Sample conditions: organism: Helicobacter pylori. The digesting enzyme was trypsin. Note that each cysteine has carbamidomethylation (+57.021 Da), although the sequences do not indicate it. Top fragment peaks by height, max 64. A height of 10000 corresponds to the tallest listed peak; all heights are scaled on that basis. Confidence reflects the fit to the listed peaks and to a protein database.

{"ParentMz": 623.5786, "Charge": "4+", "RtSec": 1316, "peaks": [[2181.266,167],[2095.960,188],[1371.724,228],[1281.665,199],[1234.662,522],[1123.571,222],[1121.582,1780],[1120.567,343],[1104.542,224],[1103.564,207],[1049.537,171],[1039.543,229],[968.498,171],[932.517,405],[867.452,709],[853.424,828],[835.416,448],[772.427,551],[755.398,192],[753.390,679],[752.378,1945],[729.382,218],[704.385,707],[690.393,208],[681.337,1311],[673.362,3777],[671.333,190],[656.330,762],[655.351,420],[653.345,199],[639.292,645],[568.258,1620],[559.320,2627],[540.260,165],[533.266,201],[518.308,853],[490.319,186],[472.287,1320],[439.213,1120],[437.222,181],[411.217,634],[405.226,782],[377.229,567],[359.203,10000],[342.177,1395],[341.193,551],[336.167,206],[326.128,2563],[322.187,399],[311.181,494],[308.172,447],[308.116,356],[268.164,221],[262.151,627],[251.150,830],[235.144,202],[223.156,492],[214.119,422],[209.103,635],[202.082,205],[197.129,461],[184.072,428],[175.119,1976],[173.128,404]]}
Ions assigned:
- y1 +R, 175.119
- y2 +S, 262.151
- y3 +P, 359.203
- y4 +L, 472.287
- y5 +S, 559.320
- y6 +N, 673.362
- y7 +V, 772.427
- y9 +WY, 1121.582
- y10 +I, 1234.662
- y11 +H, 1371.724
- b3 +MGH, 326.128
- b4 +I, 439.213
- b5 +E, 568.258
- b6 +L, 681.337
- b7 +A, 752.378
- b8 +T, 853.424
- b10 +PV, 1049.537
- b11 +A, 1120.567
- y3-H2O, 341.193
- y3-NH3, 342.177
- y6-H2O, 655.351
- y6-NH3, 656.330
- y7-NH3, 755.398
- y9-H2O, 1103.564
- y9-NH3, 1104.542
- b3-H2O, 308.116
- b8-H2O, 835.416
- a4, 411.217
- a5, 540.260
- a6, 653.345
- internal-NS-H2O, 184.072
- internal-PV, 197.129
- internal-NS, 202.082
- internal-AH, 209.103
- internal-VN, 214.119
- internal-HI-CO, 223.156
- internal-HI, 251.150
- internal-PVA, 268.164
- internal-GHI, 308.172
- internal-AHI, 322.187
- internal-PVAH, 405.226
- internal-PVAHI, 518.308
- internal-PVAHIW, 704.385
Possible identities:
1. MGHIELATPVAHIWYVNSLPSR 99%
Modifications: none
Formula: C114H175N31O30S
Precursor mass error: +0.4 ppm
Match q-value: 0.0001
Protein: Bifunctional DNA-directed RNA polymerase subunit beta-beta' (rpoBC, O25806)
Position in protein: 1482-1503
Observed mass: 2490.285 Da